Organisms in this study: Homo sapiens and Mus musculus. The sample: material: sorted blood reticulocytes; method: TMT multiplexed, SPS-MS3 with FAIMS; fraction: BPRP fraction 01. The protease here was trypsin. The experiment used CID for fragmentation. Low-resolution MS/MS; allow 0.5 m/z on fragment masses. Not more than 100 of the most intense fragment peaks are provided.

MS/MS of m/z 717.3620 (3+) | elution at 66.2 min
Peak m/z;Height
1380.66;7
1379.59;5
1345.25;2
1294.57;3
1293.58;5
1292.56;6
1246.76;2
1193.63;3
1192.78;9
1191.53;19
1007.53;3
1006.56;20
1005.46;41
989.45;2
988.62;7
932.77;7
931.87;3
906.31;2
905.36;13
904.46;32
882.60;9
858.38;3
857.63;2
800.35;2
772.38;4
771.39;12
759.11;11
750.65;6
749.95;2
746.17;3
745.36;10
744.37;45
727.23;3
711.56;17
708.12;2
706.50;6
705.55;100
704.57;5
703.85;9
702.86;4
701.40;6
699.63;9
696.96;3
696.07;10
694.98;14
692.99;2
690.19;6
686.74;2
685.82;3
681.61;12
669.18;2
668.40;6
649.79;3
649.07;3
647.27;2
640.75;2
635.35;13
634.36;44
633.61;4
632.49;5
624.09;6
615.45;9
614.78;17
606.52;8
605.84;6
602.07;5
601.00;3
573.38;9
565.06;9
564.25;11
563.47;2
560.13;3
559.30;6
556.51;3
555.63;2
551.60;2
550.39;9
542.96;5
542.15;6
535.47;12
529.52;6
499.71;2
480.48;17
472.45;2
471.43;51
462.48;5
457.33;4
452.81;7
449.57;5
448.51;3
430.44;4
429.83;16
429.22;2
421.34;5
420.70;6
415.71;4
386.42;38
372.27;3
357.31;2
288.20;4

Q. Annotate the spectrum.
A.
| m/z | ion |
|---|---|
| 288.20 | y2 |
| 744.37 | y6 |
| 904.46 | y7 |
| 1005.46 | y8 |
| 1191.53 | y9 |
| 1292.56 | y10 |
| 1379.59 | y11 |
| 759.11 | y12++ |
| 634.36 | b4 |
| 771.39 | b5 |
| 386.42 | b5++ |
| 858.38 | b6 |
| 429.83 | b6++ |
| 480.48 | b7++ |
| 573.38 | b8++ |
| 1246.76 | b9 |
| 703.85 | b10++ |
| 882.60 | b13++ |
| 471.43 | b7-H2O++ |
| 564.25 | b8-H2O++ |
| 614.78 | b9-H2O++ |
| 694.98 | b10-H2O++ |
| 711.56 | p-H2O+++ |
| 635.35 | b4 isotope |
| 745.36 | y6 isotope |
| 772.38 | b5 isotope |
| 905.36 | y7 isotope |
| 1006.56 | y8 isotope |
| 1293.58 | y10 isotope |

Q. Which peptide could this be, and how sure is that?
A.
#1 (tmt)-GTFVHSTWTC(cam)PMEVLR [0.99]